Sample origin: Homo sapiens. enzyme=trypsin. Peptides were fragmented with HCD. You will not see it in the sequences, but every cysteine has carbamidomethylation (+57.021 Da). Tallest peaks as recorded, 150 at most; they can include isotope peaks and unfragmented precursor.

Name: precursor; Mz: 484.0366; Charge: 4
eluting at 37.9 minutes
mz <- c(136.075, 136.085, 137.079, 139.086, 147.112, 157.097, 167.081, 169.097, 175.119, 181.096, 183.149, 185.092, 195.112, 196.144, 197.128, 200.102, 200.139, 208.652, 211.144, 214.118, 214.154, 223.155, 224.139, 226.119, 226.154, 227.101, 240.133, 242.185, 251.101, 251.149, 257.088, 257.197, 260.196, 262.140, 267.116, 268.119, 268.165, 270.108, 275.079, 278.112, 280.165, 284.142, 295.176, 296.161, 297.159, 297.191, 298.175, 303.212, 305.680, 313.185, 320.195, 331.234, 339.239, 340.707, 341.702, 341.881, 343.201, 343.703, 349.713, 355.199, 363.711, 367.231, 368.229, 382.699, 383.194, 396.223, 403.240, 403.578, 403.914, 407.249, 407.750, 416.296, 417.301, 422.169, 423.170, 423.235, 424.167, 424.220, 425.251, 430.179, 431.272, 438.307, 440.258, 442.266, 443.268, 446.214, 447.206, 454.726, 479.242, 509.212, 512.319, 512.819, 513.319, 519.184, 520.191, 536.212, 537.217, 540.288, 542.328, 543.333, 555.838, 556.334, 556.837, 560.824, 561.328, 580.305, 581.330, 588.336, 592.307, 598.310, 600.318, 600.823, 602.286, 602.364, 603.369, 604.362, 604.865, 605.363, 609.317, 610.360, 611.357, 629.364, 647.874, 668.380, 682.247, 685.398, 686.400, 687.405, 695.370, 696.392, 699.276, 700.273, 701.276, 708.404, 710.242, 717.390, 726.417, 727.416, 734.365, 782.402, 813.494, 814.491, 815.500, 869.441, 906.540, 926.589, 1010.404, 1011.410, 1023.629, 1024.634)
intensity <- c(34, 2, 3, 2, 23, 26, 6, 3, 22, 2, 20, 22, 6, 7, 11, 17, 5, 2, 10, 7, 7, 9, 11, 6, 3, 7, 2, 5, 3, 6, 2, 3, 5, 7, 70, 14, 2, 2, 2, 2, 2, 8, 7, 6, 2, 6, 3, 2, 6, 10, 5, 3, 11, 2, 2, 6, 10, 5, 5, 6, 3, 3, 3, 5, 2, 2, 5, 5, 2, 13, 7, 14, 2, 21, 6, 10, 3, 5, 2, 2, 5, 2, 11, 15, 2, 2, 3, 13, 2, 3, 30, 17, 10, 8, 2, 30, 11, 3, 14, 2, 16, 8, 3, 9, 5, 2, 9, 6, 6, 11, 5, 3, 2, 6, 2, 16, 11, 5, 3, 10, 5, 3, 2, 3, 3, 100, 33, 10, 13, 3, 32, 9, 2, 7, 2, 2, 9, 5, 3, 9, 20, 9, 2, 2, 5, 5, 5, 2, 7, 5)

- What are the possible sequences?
  1. KKGVEPSPSPIKPGDIKR 99%

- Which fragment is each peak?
  y1 +R = 175.119; y2 +K = 303.212; y3 +I = 416.296; y3 2+ = 208.652; y6 +PGD = 685.398; y6 2+ = 343.201; y7 +K = 813.494; y7 2+ = 407.249; y8 +I = 926.589; y9 +P = 1023.629; y9 2+ = 512.319; y9 3+ = 341.881; y10 2+ +S = 555.838; y11 2+ +P = 604.362; y11 3+ = 403.240; y12 2+ +S = 647.874; b2 +KK = 257.197; b5 +GVE = 542.328; b6 2+ +P = 320.195; b7 +S = 726.417; b7 2+ = 363.711; b11 2+ = 560.824; y3-NH3 2+ = 200.139; y6-NH3 = 668.380; b3-NH3 = 297.191; b7-H2O = 708.404; b7-NH3 2+ = 355.199; internal-PGD = 270.108; internal-SPI-H2O = 280.165; internal-SPI = 298.175; internal-PIK = 339.239; internal-GVEP = 383.194; y6 2+ 13C = 343.703; y11 3+ 13C = 403.578; y11 3+ 13C2 = 403.914; y7 2+ 13C = 407.750; y3 13C = 417.301; y9 2+ 13C = 512.819; y9 2+ 13C2 = 513.319; b5 13C = 543.333; b11 2+ 13C = 561.328; y11 2+ 13C = 604.865; y11 2+ 13C2 = 605.363; y6 13C = 686.400; y6 13C2 = 687.405; b7 13C = 727.416; y7 13C = 814.491; y7 13C2 = 815.500; y9 13C = 1024.634